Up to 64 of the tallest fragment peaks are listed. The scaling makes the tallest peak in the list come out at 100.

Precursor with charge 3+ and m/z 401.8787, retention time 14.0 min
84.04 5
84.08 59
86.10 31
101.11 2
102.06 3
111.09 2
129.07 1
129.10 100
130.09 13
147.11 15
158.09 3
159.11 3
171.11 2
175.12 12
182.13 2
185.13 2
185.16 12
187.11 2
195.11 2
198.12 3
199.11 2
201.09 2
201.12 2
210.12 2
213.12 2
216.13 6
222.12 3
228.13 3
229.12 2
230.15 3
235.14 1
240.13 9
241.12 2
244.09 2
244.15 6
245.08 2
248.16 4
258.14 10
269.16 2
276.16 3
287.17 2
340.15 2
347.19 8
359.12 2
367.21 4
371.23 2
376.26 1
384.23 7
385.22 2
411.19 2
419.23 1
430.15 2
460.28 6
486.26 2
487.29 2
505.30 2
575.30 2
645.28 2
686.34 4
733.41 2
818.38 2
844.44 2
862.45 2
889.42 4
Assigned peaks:
immonium E-H2O 84.04
immonium K-NH3 84.08
immonium L/I 86.10
immonium K 101.11
immonium E 102.06
y1-H2O 129.10
y1-NH3 130.09
y1 147.11
a2 159.11
b2 187.11
y2-H2O 258.14
internal SKA-H2O 269.16
y2 276.16
internal SKA 287.17
y3 347.19
internal DQD 359.12
internal ADQD 430.15
y4 460.28
y5 575.30
y6-NH3 686.34
y7 818.38
y8 889.42
Peptide call: VSKADQDLAEK
Conf.: confident
Mods: none
Precursor error: -0.0 ppm
Bond coverage: 8 of 10
Probably mixed in: VIKEIDEKTK/3 at m/z 401.57, with y2 248.16, y3 376.26, y4 505.30, y6 733.41, y7 862.45

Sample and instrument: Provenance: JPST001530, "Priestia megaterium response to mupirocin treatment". Sample source (organism): Priestia megaterium NBRC 15308 = ATCC 14581. Experimental condition: strain: NBRC 15308 (ATCC 14581). Proteins were proteolysed with trypsin. The measurements were made on Q Exactive.